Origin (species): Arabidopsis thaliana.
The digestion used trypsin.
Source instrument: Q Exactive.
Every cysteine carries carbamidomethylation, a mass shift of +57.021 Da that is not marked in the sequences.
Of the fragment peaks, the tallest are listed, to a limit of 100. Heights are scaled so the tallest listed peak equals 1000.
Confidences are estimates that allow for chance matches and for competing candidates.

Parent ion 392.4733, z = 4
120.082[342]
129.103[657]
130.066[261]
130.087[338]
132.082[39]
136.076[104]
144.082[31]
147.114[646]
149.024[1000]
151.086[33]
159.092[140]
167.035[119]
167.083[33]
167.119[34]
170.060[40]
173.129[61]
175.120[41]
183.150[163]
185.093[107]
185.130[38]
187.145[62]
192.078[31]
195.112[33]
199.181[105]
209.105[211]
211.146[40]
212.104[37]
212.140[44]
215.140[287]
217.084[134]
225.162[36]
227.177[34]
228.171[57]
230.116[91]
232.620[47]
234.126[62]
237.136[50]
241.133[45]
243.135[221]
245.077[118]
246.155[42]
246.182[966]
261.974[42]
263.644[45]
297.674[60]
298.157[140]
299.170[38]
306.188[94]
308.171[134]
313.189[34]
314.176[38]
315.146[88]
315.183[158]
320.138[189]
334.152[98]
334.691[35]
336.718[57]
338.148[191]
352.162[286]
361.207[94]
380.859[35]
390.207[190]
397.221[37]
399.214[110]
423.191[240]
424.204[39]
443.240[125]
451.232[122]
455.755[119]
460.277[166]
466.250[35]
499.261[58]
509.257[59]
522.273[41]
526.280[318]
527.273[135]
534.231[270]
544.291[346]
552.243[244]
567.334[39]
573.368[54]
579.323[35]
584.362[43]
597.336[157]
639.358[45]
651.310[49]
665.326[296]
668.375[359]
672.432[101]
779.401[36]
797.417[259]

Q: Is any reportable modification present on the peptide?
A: None to report.

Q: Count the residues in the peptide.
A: The peptide is 13 residues long.

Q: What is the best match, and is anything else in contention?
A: KWQTLIEAHVDVK
Assignment confidence: 99%

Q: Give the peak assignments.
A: 129.103 y(1)-18; 130.087 y(1)-17; 147.114 y(1); 159.092 immonium W; 228.171 y(2)-18; 246.182 y(2); 263.644 b(4)-18^2; 298.157 b(2)-17; 299.170 y(5)^2; 308.171 internal AHV; 315.183 b(2); 320.138 internal EAH-18; 334.691 y(6)^2; 338.148 internal EAH; 352.162 internal HVD; 361.207 y(3); 390.207 y(7)-18^2; 399.214 y(7)^2; 443.240 b(3); 451.232 internal IEAH; 455.755 y(8)^2; 460.277 y(4); 526.280 b(4)-18; 544.291 b(4); 579.323 y(5)-18; 597.336 y(5); 639.358 b(5)-18; 668.375 y(6); 779.401 y(7)-18; 797.417 y(7)

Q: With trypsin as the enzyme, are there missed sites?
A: n = 1; after K1.

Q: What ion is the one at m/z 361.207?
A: The signal at m/z 361.207 corresponds to y(3), namely the last 3 residues (DVK), charge 1+.

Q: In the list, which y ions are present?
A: y1, y2, y3, y4, y5, y6, y7 and y8.

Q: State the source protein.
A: Small ribosomal subunit protein eS1z (RPS3AA, Q9CAV0), residues 116 to 128 (not unique: other genes encoding it, 1).